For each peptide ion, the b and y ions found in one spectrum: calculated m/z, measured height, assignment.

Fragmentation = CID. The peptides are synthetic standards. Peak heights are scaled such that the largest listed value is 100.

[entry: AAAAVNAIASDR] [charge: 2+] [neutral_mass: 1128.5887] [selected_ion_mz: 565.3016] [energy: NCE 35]
175.119|6 y1
214.119|11 b3
285.156|26 b4
290.146|10 y2
373.693|1 y7++
377.178|49 y3
384.224|34 b5
423.227|3 y8++
448.215|77 y4
458.746|3 y9++
494.265|28 y10++
498.267|11 b6
529.783|7 y11++
561.299|3 y5
569.304|1 b7
632.336|25 y6
682.388|33 b8
746.379|100 y7
753.425|32 b9
840.457|5 b10
845.448|46 y8
916.485|19 y9
955.484|2 b11
987.522|8 y10
//

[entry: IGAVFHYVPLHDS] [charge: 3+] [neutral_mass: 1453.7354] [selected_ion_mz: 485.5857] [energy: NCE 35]
171.113|5 b2
242.150|3 b3
284.640|3 y5++
313.176|5 b6++
341.218|2 b4
358.136|2 y3
394.708|3 b7++
444.242|9 b8++
557.769|12 y9++
568.273|24 y5
607.304|9 y10++
617.840|4 b11++
625.346|2 b6
642.822|41 y11++
667.341|4 y6
671.333|100 y12++
675.354|11 b12++
788.409|2 b7
830.404|3 y7
887.477|1 b8
//

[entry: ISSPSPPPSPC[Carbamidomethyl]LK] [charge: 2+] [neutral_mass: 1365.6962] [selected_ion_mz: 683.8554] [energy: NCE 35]
201.123|1 b2
260.197|4 y2
288.155|4 b3
351.186|4 y6++
385.208|5 b4
399.713|6 y7++
420.228|2 y3
448.239|75 y8++
472.240|11 b5
491.755|5 y9++
517.280|20 y4
540.281|99 y10++
569.293|11 b6
583.797|100 y11++
604.312|11 y5
627.313|17 y12++
666.346|65 b7
701.365|10 y6
763.398|4 b8
798.418|19 y7
850.430|14 b9
895.471|89 y8
947.483|2 b10
982.503|9 y9
1079.555|17 y10
1107.514|3 b11
1166.587|7 y11
1220.598|12 b12
1253.620|1 y12
//

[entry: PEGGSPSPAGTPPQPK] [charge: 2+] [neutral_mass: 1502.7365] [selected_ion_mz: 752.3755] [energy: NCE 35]
227.103|4 b2
244.166|8 y2
284.124|4 b3
341.146|2 b4
428.178|14 b5
446.748|2 y9++
469.277|3 y4
525.230|3 b6
538.790|5 y11++
566.330|76 y5
582.306|2 y12++
612.262|8 b7
639.328|6 y14++
667.377|3 y6
703.849|3 y15++
709.315|5 b8
724.399|11 y7
780.352|4 b9
795.436|2 y8
837.374|2 b10
892.489|42 y9
938.421|23 b11
979.521|7 y10
1035.474|1 b12
1076.573|100 y11
1163.605|8 y12
1220.627|4 y13
1260.585|25 b14
1277.648|17 y14
//

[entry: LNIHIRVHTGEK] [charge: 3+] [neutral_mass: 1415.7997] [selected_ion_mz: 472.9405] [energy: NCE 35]
147.113|3 y1
228.134|20 b2
286.145|1 y5++
333.177|2 y3
341.218|3 b3
374.235|5 b6++
413.730|13 y7++
423.769|5 b7++
434.225|6 y4
478.277|3 b4
492.299|2 b8++
538.802|39 y9++
542.822|2 b9++
571.283|5 y5
591.361|5 b5
595.344|100 y10++
635.854|41 b11++
652.365|56 y11++
670.352|2 y6
//

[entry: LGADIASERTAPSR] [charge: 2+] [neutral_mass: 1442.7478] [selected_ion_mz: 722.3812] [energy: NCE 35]
357.177|6 b4
359.204|7 y3
430.241|7 y4
452.236|3 y8++
470.261|3 b5
487.754|7 y9++
531.289|12 y5
541.298|4 b6
544.296|100 y10++
601.810|8 y11++
628.330|2 b7
635.325|3 b13++
637.328|4 y12++
665.839|4 y13++
687.390|19 y6
757.373|2 b8
903.464|2 y8
913.474|6 b9
974.501|3 y9
1014.521|3 b10
1085.559|10 b11
1269.643|5 b13
//

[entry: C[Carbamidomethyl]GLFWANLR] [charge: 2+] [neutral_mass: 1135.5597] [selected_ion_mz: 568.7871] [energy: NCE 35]
175.119|3 y1
218.059|9 b2
288.203|6 y2
331.143|82 b3
402.246|15 y3
403.719|2 y6++
460.261|3 y7++
473.283|50 y4
478.212|28 b4
659.362|88 y5
664.291|19 b5
735.328|9 b6
806.431|100 y6
849.371|2 b7
919.515|13 y7
962.455|2 b8
976.536|2 y8
//

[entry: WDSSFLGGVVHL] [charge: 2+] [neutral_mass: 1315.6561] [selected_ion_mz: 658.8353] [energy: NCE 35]
269.161|9 y2
302.114|11 b2
347.716|2 y7++
368.229|8 y3
389.146|9 b3
421.250|3 y8++
467.298|7 y4
476.178|6 b4
508.282|4 y10++
524.319|17 y5
565.796|9 y11++
581.341|100 y6
593.288|31 b11++
623.246|30 b5
694.425|37 y7
736.330|21 b6
793.352|11 b7
841.493|21 y8
850.373|4 b8
928.525|15 y9
949.441|6 b9
1015.557|41 y10
1048.510|9 b10
1130.584|6 y11
1185.569|2 b11
//

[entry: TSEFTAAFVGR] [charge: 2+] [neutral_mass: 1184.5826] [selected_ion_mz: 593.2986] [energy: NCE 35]
175.119|2 y1
189.087|8 b2
232.140|33 y2
318.130|15 b3
331.209|38 y3
434.737|1 y8++
465.198|29 b4
478.277|97 y4
499.259|16 y9++
542.775|4 y10++
549.314|100 y5
566.246|24 b5
620.352|88 y6
637.283|27 b6
708.320|34 b7
721.399|95 y7
855.388|17 b8
868.468|66 y8
954.457|25 b9
997.510|36 y9
1011.478|5 b10
1084.542|1 y10
//

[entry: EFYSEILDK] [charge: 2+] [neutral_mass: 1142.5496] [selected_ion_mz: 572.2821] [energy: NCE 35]
244.658|3 y4++
262.140|57 y2
277.118|8 b2
375.224|79 y3
434.227|38 y7++
440.182|3 b3
488.308|81 y4
527.214|2 b4
617.350|51 y5
656.256|2 b5
704.383|100 y6
769.340|2 b6
867.446|36 y7
882.424|3 b7
997.451|3 b8
//

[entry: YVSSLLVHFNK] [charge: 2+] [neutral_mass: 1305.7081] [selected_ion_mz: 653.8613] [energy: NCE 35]
261.156|7 y2
263.139|21 b2
350.171|12 b3
408.224|28 y3
435.763|3 y7++
437.203|4 b4
479.279|3 y8++
522.795|93 y9++
523.787|4 b9++
545.283|60 y4
550.287|12 b5
572.330|15 y10++
580.809|3 b10++
644.352|90 y5
663.371|7 b6
757.436|56 y6
762.440|9 b7
870.520|17 y7
899.499|28 b8
957.552|21 y8
1044.584|100 y9
1046.567|18 b9
1143.652|3 y10
1160.610|12 b10
//